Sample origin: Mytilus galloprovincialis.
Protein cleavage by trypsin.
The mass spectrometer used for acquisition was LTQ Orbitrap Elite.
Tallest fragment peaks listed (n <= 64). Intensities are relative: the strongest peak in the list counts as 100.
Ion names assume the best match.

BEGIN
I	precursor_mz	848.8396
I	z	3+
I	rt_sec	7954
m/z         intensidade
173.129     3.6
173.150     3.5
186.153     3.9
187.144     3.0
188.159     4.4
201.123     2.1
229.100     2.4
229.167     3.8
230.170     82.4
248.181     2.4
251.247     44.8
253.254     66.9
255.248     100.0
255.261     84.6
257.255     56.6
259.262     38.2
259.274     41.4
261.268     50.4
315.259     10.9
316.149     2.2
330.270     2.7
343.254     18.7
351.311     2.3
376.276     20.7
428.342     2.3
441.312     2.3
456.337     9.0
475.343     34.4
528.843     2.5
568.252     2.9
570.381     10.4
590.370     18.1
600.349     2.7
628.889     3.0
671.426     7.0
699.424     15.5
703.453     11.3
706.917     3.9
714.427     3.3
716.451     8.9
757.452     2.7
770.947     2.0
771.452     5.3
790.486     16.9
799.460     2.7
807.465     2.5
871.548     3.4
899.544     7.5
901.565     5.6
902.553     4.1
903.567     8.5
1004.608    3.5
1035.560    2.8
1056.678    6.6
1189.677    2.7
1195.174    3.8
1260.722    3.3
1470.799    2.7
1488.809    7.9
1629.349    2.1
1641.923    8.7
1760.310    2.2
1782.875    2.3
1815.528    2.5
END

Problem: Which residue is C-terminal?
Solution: K (lysine).

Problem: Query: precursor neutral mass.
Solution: From (m/z − 1.00728) × 3 we get 2543.497 Da.

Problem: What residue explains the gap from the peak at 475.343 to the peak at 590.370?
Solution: The interval measures 115.027 and matches aspartate (D), residue mass 115.027.

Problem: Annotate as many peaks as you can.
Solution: 376.276 -> y1 +K[+229.1629], 475.343 -> y2 +V, 590.370 -> y3 +D, 703.453 -> y4 +I, 790.486 -> y5 +S, 903.567 -> y6 +I, 1004.608 -> y7 +T, 1260.722 -> y10 +AGQ, 1488.809 -> y12 +PM, 343.254 -> b1 +[+229.1629]-L, 456.337 -> b2 +L, 570.381 -> b3 +N, 699.424 -> b4 +E, 1056.678 -> b5 +K[+229.1629], 528.843 -> b5 2+, 706.917 -> b9 2+, 770.947 -> b10 2+ +Q, 1641.923 -> b11 +T, 1470.799 -> y12-H2O, 315.259 -> a1, 428.342 -> a2, 671.426 -> a4, 316.149 -> SID internal, 230.170 -> tag ion

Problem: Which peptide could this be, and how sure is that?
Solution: [+229.1629]-LLNEK[+229.1629]PMAGQTISIDVK[+229.1629]
Confidence: 99%

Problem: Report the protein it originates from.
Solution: CD109 antigen (MGAL_10B025419, A0A8B6DG16), residues 498 to 514 (shared; other genes: 1).

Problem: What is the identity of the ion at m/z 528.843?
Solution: The peak at m/z 528.843 is assigned to b5 2+, which represents the first 5 residues (LLNEK), charge 2+.